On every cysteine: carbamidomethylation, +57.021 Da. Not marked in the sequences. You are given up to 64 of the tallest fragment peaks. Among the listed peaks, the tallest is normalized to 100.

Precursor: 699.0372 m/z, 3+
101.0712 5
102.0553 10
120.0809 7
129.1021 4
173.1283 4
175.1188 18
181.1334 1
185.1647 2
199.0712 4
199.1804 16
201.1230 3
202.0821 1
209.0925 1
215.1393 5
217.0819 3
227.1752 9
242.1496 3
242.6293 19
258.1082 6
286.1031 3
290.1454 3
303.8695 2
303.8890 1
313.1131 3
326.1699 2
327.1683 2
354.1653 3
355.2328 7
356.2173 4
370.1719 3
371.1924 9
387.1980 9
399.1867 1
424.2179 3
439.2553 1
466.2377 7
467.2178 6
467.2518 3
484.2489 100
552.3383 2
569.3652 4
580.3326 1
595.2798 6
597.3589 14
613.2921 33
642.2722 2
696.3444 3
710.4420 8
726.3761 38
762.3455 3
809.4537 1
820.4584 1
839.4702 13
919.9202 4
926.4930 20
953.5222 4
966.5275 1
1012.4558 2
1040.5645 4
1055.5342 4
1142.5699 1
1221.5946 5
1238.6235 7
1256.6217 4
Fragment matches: 175.12 (y1) | 290.15 (y2) | 387.20 (y3) | 484.25 (y4) | 242.63 (y4²⁺) | 613.29 (y5) | 726.38 (y6) | 926.49 (y8) | 1055.53 (y9) | 1142.57 (y10) | 227.18 (b2) | 355.23 (b3) | 597.36 (b5) | 710.44 (b6) | 953.52 (b8) | 1040.56 (b9) | 370.17 (y3-NH3) | 466.24 (y4-H2O) | 595.28 (y5-H2O) | 467.25 (b4-NH3) | 580.33 (b5-NH3) | 1238.62 (b11-H2O) | 199.18 (a2) | 569.37 (a5) | 173.13 (internal SL-CO) | 199.07 (internal SE-H2O) | 201.12 (internal SL) | 202.08 (internal NS) | 217.08 (internal SE) | 242.15 (internal LQ) | 258.11 (internal QE) | 356.22 (internal EIL) | 371.19 (internal LQE) | 101.07 (Imm-Q) | 102.06 (Imm-E)
Possible identities:
1. LLQEILENSESLLEPPDR (prob. 0.99)
Mods: none
Precursor error: +2.5 ppm
Intensity explained: 81%
Bonds covered: 13 of 17
From protein: Junctophilin-2 (JPH2, Q9BR39)
Organism: Homo sapiens
Order taken from the database: E4-I5, E7-N8, S11-L12

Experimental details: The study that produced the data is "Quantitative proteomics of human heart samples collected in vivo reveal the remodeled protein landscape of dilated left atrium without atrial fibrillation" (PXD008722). The biological material was derived from Homo sapiens. Cleaved with trypsin. Instrument and fragmentation method: Q Exactive, HCD.